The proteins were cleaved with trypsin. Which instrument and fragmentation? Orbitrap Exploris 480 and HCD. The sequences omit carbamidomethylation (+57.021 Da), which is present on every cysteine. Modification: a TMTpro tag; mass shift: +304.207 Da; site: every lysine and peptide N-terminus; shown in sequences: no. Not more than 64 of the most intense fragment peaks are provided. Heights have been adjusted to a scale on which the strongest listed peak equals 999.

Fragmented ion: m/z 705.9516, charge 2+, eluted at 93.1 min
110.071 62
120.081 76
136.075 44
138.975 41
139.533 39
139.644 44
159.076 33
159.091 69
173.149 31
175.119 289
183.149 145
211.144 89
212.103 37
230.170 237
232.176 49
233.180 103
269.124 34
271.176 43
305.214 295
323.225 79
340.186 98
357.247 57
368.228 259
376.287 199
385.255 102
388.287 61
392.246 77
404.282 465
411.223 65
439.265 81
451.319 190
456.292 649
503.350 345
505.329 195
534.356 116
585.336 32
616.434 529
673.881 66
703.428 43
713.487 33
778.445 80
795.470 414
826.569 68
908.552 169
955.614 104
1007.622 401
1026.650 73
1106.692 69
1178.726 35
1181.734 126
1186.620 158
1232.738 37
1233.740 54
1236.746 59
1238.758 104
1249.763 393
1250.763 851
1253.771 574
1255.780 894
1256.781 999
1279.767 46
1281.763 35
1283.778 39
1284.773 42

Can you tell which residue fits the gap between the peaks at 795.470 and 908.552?
The separation is 113.082, consistent with leucine or isoleucine (L/I) at residue mass 113.084.

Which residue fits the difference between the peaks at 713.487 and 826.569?
Between the peaks lies a gap of 113.082, matching leucine or isoleucine (L/I), for which the residue mass is 113.084.

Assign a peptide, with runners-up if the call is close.
VVLPIEAPIR [very strong]

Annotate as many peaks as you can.
- y4, 456.292
- b3, 616.434
- b1, 404.282
- y7, 795.470
- y9, 1007.622
- b2, 503.350
- intact tag, 305.214
- y1, 175.119
- y3-NH3, 368.228
- a1, 376.287
- y8, 908.552
- b6, 955.614
- y3, 385.255
- int. PIE, 340.186
- y4-NH3, 439.265
- y7-NH3, 778.445
- b7, 1026.650
- b5, 826.569
- int. PIEA, 411.223
- y2-NH3, 271.176
- b4, 713.487
- y5, 585.336

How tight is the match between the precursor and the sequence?
Calc. m/z 705.9538, error -3.1 ppm.

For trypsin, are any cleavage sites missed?
None were missed.

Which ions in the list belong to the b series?
b1, b2, b3, b4, b5, b6 and b7.

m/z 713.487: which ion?
m/z 713.487 is labelled b4, which refers to the first 4 residues (VVLP), charge 1+.